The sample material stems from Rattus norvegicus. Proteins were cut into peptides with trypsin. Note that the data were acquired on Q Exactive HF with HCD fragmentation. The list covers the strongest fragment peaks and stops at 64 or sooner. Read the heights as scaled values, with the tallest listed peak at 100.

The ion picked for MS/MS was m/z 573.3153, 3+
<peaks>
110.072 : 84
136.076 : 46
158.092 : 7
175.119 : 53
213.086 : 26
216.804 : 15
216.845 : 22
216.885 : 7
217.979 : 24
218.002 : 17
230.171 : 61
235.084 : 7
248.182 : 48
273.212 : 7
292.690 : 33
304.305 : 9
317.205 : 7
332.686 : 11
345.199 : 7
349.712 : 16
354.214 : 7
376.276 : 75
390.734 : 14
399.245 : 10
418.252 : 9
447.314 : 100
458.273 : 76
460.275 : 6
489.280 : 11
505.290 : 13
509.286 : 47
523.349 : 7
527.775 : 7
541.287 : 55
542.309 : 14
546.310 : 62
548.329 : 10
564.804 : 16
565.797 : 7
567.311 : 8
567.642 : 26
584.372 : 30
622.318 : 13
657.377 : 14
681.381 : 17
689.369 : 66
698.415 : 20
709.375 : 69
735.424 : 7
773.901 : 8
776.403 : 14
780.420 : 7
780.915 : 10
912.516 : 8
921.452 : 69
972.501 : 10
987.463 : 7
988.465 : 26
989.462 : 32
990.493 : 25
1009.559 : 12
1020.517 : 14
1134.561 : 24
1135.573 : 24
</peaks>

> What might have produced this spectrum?
[TMT6plex]-STQYPDVNHAK[TMT6plex]
How sure: firm, 99%

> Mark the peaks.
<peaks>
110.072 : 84 immonium H
136.076 : 46 immonium Y
158.092 : 7 n/a
175.119 : 53 n/a
213.086 : 26 internal PD
216.804 : 15 n/a
216.845 : 22 n/a
216.885 : 7 n/a
217.979 : 24 n/a
218.002 : 17 n/a
230.171 : 61 tag ion
235.084 : 7 n/a
248.182 : 48 n/a
273.212 : 7 n/a
292.690 : 33 y3^2+
304.305 : 9 n/a
317.205 : 7 b1
332.686 : 11 n/a
345.199 : 7 n/a
349.712 : 16 y4^2+
354.214 : 7 n/a
376.276 : 75 y1
390.734 : 14 y5-NH3^2+
399.245 : 10 y5^2+
418.252 : 9 b2
447.314 : 100 y2
458.273 : 76 n/a
460.275 : 6 n/a
489.280 : 11 n/a
505.290 : 13 y7^2+
509.286 : 47 n/a
523.349 : 7 n/a
527.775 : 7 n/a
541.287 : 55 n/a
542.309 : 14 n/a
546.310 : 62 b3
548.329 : 10 n/a
564.804 : 16 n/a
565.797 : 7 n/a
567.311 : 8 precursor-H2O^3+
567.642 : 26 precursor-NH3^3+
584.372 : 30 y3
622.318 : 13 n/a
657.377 : 14 n/a
681.381 : 17 a4
689.369 : 66 n/a
698.415 : 20 y4
709.375 : 69 b4
735.424 : 7 n/a
773.901 : 8 n/a
776.403 : 14 n/a
780.420 : 7 n/a
780.915 : 10 n/a
912.516 : 8 y6
921.452 : 69 b6
972.501 : 10 n/a
987.463 : 7 n/a
988.465 : 26 n/a
989.462 : 32 n/a
990.493 : 25 n/a
1009.559 : 12 y7
1020.517 : 14 b7
1134.561 : 24 b8
1135.573 : 24 b8 isotope
</peaks>

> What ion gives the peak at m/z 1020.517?
At m/z 1020.517 the ion is b7, which denotes the first 7 residues (STQYPDV), charge 1+.

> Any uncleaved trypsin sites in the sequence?
It has none.

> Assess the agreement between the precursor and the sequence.
Since the calculated m/z is 573.3140, the error works out to +2.3 ppm.

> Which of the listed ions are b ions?
b1, b2, b3, b4, b6, b7 and b8.